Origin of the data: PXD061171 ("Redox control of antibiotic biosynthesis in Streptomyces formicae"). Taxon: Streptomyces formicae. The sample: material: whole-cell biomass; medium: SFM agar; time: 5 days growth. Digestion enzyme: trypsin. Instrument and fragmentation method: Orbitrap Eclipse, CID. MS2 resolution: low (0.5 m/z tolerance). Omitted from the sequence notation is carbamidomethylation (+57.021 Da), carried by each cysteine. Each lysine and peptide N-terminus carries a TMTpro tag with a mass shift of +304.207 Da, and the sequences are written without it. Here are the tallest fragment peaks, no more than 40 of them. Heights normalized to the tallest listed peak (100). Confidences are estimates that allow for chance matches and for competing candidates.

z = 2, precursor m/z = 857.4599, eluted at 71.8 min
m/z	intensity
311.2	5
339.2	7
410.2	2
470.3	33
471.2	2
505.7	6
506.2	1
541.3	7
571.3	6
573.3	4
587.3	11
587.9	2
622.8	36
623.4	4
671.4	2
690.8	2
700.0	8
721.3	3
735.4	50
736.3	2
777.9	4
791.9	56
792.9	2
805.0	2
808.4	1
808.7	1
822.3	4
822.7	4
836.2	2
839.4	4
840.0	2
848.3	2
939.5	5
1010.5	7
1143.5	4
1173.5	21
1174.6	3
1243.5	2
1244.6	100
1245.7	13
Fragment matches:
| m/z | ion |
|---|---|
| 470.3 | y(5) |
| 541.3 | y(6) |
| 1143.5 | y(12) |
| 571.3 | b(2) |
| 939.5 | b(6) |
| 1010.5 | b(7) |
| 505.7 | b(7)++ |
| 1173.5 | b(8) |
| 587.3 | b(8)++ |
| 1244.6 | b(9) |
| 622.8 | b(9)++ |
| 700.0 | b(11)++ |
| 735.4 | b(12)++ |
| 791.9 | b(13)++ |
| 471.2 | y(5) isotope |
| 1174.6 | b(8) isotope |
| 1245.7 | b(9) isotope |
Matches:
1) EHPEAAAYAPGAIL (prob. 99%)
Elemental formula: C72[13C]7H121N17[15N]2O23 | Theoretical neutral mass: 1712.9058 Da | Intensity explained: 85% | Species: Streptomyces formicae | Precursor neutral mass: 1712.905 Da | Order not shown by the fragments: E1-H2, P3-A6, P10-G11